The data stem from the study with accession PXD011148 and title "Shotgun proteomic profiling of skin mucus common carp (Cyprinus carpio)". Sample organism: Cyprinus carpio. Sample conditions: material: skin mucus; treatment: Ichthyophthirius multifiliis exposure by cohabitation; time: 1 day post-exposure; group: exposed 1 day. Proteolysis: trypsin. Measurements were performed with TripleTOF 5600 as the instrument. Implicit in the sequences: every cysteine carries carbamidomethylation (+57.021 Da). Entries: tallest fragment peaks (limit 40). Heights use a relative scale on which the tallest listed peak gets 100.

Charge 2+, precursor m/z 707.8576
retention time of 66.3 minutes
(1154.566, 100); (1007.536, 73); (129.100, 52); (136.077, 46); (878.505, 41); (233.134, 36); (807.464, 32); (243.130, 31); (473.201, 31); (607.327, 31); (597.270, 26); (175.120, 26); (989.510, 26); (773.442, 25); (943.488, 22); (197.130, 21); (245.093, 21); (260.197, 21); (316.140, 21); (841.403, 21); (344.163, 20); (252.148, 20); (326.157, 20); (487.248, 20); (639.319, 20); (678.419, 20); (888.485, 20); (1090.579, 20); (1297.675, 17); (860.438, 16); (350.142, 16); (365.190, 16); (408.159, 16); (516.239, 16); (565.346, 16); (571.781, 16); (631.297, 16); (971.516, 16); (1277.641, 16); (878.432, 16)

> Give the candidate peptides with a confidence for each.
M[Oxidation]LM[Oxidation]EAELASFLK
ID confidence: good, 90%

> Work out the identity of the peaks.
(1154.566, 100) y10; (1007.536, 73) y9; (129.100, 52) ?; (136.077, 46) ?; (878.505, 41) y8; (233.134, 36) a2; (807.464, 32) y7; (243.130, 31) ?; (473.201, 31) ?; (607.327, 31) ?; (597.270, 26) ?; (175.120, 26) ?; (989.510, 26) ?; (773.442, 25) ?; (943.488, 22) ?; (197.130, 21) b2-64; (245.093, 21) ?; (260.197, 21) y2; (316.140, 21) ?; (841.403, 21) ?; (344.163, 20) b3-64; (252.148, 20) ?; (326.157, 20) ?; (487.248, 20) ?; (639.319, 20) ?; (678.419, 20) y6; (888.485, 20) ?; (1090.579, 20) y10-64; (1297.675, 17) ?; (860.438, 16) ?; (350.142, 16) ?; (365.190, 16) ?; (408.159, 16) b3; (516.239, 16) ?; (565.346, 16) ?; (571.781, 16) ?; (631.297, 16) ?; (971.516, 16) ?; (1277.641, 16) ?; (878.432, 16) ?

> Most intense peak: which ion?
The m/z 1154.566 peak is y10, meaning the last 10 residues (MEAELASFLK), charge 1+.

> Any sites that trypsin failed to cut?
No missed cleavages.

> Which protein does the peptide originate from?
Protein S100 (LOC109096687, A0A9Q9VDZ5), residues 37 to 48 (shared; other genes: 2).

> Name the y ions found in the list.
y2, y6, y7, y8, y9 and y10.